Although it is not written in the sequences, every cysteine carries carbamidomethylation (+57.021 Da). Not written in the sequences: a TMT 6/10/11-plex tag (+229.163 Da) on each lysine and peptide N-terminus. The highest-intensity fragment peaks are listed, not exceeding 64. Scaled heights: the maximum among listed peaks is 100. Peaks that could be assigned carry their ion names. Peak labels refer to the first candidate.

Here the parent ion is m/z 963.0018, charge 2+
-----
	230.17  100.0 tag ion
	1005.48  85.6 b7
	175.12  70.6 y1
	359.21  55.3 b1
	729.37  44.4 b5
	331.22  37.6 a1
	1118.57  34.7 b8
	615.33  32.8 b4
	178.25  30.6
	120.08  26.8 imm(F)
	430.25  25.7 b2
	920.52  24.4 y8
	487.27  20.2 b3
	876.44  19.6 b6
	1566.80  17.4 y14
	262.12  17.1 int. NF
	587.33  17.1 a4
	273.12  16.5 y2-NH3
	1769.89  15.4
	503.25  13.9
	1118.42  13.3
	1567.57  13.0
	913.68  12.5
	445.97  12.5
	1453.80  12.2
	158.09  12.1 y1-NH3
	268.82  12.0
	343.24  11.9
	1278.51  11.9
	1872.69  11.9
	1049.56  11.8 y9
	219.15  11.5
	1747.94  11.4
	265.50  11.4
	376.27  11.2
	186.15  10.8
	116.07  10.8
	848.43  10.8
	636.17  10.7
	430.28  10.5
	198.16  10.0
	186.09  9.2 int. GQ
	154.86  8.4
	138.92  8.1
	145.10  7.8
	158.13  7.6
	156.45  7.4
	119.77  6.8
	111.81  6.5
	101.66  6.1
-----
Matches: {"EAGQNFEIIFVSADR": 0.99}
Mods: only the fixed ones | Molecular formula: C83[13C]4H134N21[15N]O27 | Share of listed intensity explained: 67% | Cleavages seen: 9 of 14 | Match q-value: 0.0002 | Protein match: Nucleoredoxin (NXN, Q6DKJ4) | Residues: 224-238 | Precursor neutral mass: 1923.989 Da

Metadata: Sample: Homo sapiens. Sample conditions: material: secretome (cell culture supernatant). Enzymatic digestion was performed using trypsin. Source instrument: Q Exactive.